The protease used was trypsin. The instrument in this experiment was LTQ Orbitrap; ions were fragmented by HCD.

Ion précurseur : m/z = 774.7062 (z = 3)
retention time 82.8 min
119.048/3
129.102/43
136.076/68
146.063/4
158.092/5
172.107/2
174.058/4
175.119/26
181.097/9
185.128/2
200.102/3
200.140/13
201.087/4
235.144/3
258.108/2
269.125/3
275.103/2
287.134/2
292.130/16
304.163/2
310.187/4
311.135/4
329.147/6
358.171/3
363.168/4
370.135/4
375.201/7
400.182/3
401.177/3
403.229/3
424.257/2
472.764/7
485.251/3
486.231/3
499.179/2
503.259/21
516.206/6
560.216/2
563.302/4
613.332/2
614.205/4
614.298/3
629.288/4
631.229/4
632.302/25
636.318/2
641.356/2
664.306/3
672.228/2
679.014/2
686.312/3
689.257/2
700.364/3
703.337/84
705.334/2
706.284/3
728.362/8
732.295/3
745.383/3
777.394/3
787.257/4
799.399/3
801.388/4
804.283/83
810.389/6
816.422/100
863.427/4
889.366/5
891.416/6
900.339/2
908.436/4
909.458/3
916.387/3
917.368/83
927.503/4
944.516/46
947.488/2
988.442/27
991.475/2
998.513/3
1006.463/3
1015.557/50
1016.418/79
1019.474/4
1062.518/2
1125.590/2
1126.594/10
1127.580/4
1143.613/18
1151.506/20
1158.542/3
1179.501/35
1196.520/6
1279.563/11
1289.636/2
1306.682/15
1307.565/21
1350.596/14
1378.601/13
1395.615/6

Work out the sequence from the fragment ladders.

Precursor m/z = 774.7062, charge = 3+, neutral mass = 2321.097 Da.

y series, C-terminal residue first, counted from water plus a proton (19.018):
y1 175.119: +156.101 = R
y2 304.163: +129.044 = E
y3 375.201: +71.038 = A
y4 503.259: +128.058 = Q
y5 632.302: +129.043 = E
y6 703.337: +71.035 = A
y7 816.422: +113.085 = L/I
y8 944.516: +128.094 = K
y9 1015.557: +71.041 = A
y10 1143.613: +128.056 = Q
y11 1306.682: +163.069 = Y
From the last y ion to the whole peptide (MH+): 1015.42 = a gap that this step does not resolve

Starting from a proton (1.007), the b series reads from the N-terminus:
b1 174.058: +173.051 = M with the terminal +42.01
b? 560.216: +386.158 = a gap that this step does not resolve
b? 689.257: +129.041 = E
b? 804.283: +115.026 = D
b? 917.368: +113.085 = L/I
b? 1179.501: +262.133 = possibly V + Y
b? 1307.565: +128.064 = Q
b? 1378.601: +71.036 = A

Between the cleavages of b 917.368 and y 1306.682, by the precursor mass: 99.06 = V

From these steps alone: (+42.01)-M<386.158>EDLVYQAKLAEQAER. Each L may be isoleucine.

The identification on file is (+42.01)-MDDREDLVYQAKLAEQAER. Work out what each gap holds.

DDR weighs 386.155, for the gap of 386.158.
Total: 2321.096 Da calculated, 2321.097 Da from the precursor.

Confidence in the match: confident, 99%
Peak identities: 816.422 = y7, 703.337 = y6, 917.368 = b7, 804.283 = b6, 136.076 = immonium Y, 1015.557 = y9, 944.516 = y8, 1179.501 = b9, 175.119 = y1, 632.302 = y5, 1307.565 = b10, 503.259 = y4, 1151.506 = a9, 1143.613 = y10, 292.130 = YQ internal, 1306.682 = y11, 1350.596 = a11, 1378.601 = b11, 200.140 = AK internal, 1279.563 = a10, 1126.594 = y10-NH3, 375.201 = y3, 472.764 = y8++, 516.206 = DDRE internal, 810.389 = b13++, 329.147 = AEQ internal, 158.092 = y1-NH3, 174.058 = b1, 201.087 = AE internal, 363.168 = YQA internal, 787.257 = b6-NH3, 563.302 = y10-H2O++, 311.135 = AEQ-H2O internal, 801.388 = b13-H2O++, 146.063 = a1, 486.231 = y4-NH3, 200.102 = QA internal, 400.182 = AEQA internal, 614.298 = y5-H2O, 686.312 = y6-NH3, 799.399 = y7-NH3, 358.171 = y3-NH3, 485.251 = y4-H2O, 401.177 = DRE internal, 304.163 = y2, 689.257 = b5, 185.128 = LA internal, 258.108 = EQ internal, 560.216 = b4, 287.134 = y2-NH3, 172.107 = QA-CO internal, 672.228 = b5-NH3, 900.339 = b7-NH3